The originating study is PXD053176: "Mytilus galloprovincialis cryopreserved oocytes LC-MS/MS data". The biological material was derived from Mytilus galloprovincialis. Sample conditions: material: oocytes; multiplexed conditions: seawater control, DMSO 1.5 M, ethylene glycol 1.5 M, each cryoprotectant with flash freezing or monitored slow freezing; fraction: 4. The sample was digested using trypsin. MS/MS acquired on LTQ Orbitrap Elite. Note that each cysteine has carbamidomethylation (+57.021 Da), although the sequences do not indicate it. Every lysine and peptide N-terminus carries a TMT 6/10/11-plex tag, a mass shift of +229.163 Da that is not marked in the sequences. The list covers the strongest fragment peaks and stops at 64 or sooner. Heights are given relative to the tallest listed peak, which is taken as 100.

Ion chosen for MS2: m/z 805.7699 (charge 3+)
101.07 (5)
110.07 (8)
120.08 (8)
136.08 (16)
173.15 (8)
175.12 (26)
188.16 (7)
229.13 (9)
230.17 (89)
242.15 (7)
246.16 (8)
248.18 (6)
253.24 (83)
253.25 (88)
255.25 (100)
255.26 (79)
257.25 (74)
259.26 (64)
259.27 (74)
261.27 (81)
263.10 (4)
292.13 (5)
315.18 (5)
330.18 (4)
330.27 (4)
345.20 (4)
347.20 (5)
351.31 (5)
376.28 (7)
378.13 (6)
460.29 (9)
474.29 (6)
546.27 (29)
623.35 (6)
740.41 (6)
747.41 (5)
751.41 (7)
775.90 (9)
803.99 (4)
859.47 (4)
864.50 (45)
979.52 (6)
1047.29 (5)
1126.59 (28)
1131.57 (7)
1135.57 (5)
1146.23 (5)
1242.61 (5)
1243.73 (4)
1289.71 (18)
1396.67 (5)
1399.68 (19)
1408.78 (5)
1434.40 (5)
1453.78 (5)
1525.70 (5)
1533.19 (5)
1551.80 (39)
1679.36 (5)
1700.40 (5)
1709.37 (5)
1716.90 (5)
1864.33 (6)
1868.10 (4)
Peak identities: 175.12 is y1, 246.16 is y2, 347.20 is y3, 460.29 is y4, 623.35 is y5, 751.41 is y6, 864.50 is y7, 979.52 is y8, 1126.59 is y9, 1399.68 is y12, 546.27 is b3, 1289.71 is b8, 1551.80 is b10, 229.13 is y2-NH3, 330.18 is y3-NH3, 378.13 is internal DFD, 101.07 is immonium Q, 120.08 is immonium F, 136.08 is immonium Y, 230.17 is whole tag
Assignment: SNDKLSADFDIQYLTAR
Reliability: confident, 99%
Molecular formula: C101[13C]8H173N25[15N]2O34
Monoisotopic mass: 2414.2847 Da
Error: +1.3 ppm
Cleavages seen: 11 of 16
Order not shown by the fragments: S1-D3, K4-L5, S6-D8